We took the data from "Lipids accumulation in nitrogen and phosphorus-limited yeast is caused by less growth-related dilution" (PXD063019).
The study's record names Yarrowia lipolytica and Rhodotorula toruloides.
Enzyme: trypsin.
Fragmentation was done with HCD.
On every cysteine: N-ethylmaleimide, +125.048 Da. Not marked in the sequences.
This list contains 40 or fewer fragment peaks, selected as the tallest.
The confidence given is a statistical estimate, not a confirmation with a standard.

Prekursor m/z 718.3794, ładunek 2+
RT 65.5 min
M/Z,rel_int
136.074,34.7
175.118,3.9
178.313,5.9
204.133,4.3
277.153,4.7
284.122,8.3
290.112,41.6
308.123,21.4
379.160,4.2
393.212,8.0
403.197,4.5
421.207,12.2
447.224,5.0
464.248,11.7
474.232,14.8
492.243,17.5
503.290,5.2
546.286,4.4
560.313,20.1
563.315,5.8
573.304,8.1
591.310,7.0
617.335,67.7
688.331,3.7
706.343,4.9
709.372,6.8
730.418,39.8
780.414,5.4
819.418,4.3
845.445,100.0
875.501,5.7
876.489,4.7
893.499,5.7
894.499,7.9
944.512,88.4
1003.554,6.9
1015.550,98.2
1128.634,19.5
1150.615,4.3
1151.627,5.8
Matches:
1) GSYLAVDLGGTNLR (confident, 99%)
PTMs: none
Formula: C62H102N18O21
Monoisotopic mass: 1434.7467 Da
Precursor error: -1.7 ppm
Backbone bonds with an ion: 9 of 13
Peak assignments:
136.07 → imm Y
175.12 → y1
277.15 → int(YL)
290.11 → b3-18
308.12 → b3
393.21 → a4
403.20 → b4-18
421.21 → b4
464.25 → y9-17(2+)
474.23 → b5-18
492.24 → b5
503.29 → y4
560.31 → y5
563.32 → a6
573.30 → b6-18
591.31 → b6
617.34 → y6
688.33 → b7-18
706.34 → b7
709.37 → precursor-18(2+)
730.42 → y7
819.42 → b8
845.45 → y8
944.51 → y9
1015.55 → y10
1128.63 → y11